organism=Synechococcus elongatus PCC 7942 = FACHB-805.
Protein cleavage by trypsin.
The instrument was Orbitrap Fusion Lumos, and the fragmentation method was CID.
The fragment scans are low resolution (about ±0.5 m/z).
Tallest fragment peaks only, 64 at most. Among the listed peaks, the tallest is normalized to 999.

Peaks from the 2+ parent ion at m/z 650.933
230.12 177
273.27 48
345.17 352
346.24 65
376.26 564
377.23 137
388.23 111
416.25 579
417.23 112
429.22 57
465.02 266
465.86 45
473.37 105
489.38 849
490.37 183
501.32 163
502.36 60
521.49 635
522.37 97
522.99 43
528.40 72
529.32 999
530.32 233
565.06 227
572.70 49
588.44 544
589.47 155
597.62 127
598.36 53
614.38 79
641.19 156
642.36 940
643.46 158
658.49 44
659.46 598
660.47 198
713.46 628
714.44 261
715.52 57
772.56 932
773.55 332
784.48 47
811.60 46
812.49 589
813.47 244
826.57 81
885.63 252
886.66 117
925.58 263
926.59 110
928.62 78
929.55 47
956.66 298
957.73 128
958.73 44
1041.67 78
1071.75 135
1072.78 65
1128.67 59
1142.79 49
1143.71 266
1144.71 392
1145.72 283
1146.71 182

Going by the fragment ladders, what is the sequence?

From precursor m/z 650.933 and charge 2+, the neutral mass comes to 1299.851 Da.

Reading from the C-terminal end, the y series starts at water plus a proton (19.018):
y1 376.26: +357.24 = K(+229.16)
y2 489.38: +113.12 = L/I
y3 588.44: +99.06 = V
y4 659.46: +71.02 = A
y5 772.56: +113.10 = L/I
y6 885.63: +113.07 = L/I
y7 956.66: +71.03 = A
Intact peptide (MH+) less the final y ion: 344.20 = D with the terminal +229.16

The b ions, taken from the N-terminus, build up from a proton (1.007):
b1 345.17: +344.16 = D with the terminal +229.16
b2 416.25: +71.08 = A
b3 529.32: +113.07 = L/I
b5 713.46: +184.14 = a gap, perhaps A + L/I, or P + S
b6 812.49: +99.03 = V
b7 925.58: +113.09 = L/I
Remaining mass between the last b ion and MH+ - H2O: 357.27 = K(+229.16)

It matches (tmt)-DAILAVLK(tmt), which is 1299.853 Da by calculation. The steps do not tell L from I, so the letters chosen there are not shown by the ladders.

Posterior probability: 99%
Peak annotations: 345.17: b1 | 376.26: y1 | 377.23: y1 isotope | 388.23: a2 | 416.25: b2 | 417.23: b2 isotope | 489.38: y2 | 490.37: y2 isotope | 501.32: a3 | 529.32: b3 | 530.32: b3 isotope | 588.44: y3 | 589.47: y3 isotope | 614.38: a4 | 659.46: y4 | 660.47: y4 isotope | 713.46: b5 | 714.44: b5 isotope | 772.56: y5 | 773.55: y5 isotope | 784.48: a6 | 812.49: b6 | 813.47: b6 isotope | 885.63: y6 | 886.66: y6 isotope | 925.58: b7 | 926.59: b7 isotope | 956.66: y7 | 957.73: y7 isotope